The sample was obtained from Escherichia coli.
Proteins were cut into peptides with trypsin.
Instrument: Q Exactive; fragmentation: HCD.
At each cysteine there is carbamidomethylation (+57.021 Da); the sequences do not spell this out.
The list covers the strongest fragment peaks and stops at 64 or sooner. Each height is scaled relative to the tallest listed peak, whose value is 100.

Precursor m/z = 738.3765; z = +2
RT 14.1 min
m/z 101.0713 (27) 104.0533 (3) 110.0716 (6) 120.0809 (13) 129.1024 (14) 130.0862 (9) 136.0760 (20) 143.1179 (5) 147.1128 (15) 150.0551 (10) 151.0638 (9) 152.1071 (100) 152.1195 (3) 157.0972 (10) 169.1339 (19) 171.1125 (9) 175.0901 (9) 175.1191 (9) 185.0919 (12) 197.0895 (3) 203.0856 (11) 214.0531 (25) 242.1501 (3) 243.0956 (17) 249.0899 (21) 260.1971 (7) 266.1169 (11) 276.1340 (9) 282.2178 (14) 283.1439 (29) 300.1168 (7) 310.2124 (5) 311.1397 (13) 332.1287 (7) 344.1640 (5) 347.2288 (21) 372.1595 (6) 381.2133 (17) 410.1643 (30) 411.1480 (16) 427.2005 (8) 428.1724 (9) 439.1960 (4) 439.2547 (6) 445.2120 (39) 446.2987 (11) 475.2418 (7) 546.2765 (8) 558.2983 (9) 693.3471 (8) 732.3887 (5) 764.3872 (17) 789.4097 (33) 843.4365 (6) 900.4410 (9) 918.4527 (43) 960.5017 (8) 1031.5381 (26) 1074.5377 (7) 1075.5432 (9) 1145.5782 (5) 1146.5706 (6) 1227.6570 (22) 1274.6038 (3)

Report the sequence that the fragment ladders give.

The precursor, m/z 738.3765 with charge state 2+, has neutral mass 1474.738 Da.

Beginning at water plus a proton (19.018), read the y ions from the C-terminus:
y1 147.1128: +128.0950 = K
y2 260.1971: +113.0843 = L/I
y3 347.2288: +87.0317 = S
y4 446.2987: +99.0699 = V
y? 732.3887: +286.0900 = residues not identified by this step
y? 789.4097: +57.0210 = G
y? 918.4527: +129.0430 = E
y? 1031.5381: +113.0854 = L/I
y? 1227.6570: +196.1189 = a gap (could be P + V, in either order)
Remaining mass between the last y ion and MH+: 248.09 = a gap (could be M(+15.99) + T, in either order)

The b series goes from the N-terminus, and its starting value is a proton (1.007):
b2 249.0899: +248.0826 = a gap (could be M(+15.99) + T, in either order)
b? 445.2120: +196.1221 = a gap (could be P + V, in either order)
b? 558.2983: +113.0863 = L/I

Partial sequence: <gap 248.0826><gap 196.1221>LEG<gap 286.0900>VSLK. Each L may be isoleucine.

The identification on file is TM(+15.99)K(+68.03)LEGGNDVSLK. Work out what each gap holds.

- TM(+15.99): calculated 248.083, observed 248.0826
- K(+68.03): calculated 196.121, observed 196.1221
- GND: calculated 286.091, observed 286.0900
Calculated mass 1474.734 Da; observed 1474.738 Da.

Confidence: 99%
Explained peaks: imm M at 104.05, y1-H2O at 129.10, y1-NH3 at 130.09, y1 at 147.11, b2-CH4SO at 185.09, b2 at 249.09, y2 at 260.20, y3 at 347.23, b3-CH4SO at 381.21, b3-H2O at 427.20, int(K(+68.03)LE) at 439.25, b3 at 445.21, y4 at 446.30, b4 at 558.30, y7 at 732.39, y8 at 789.41, y9-H2O at 900.44, y9 at 918.45, y10 at 1031.54, y11 at 1227.66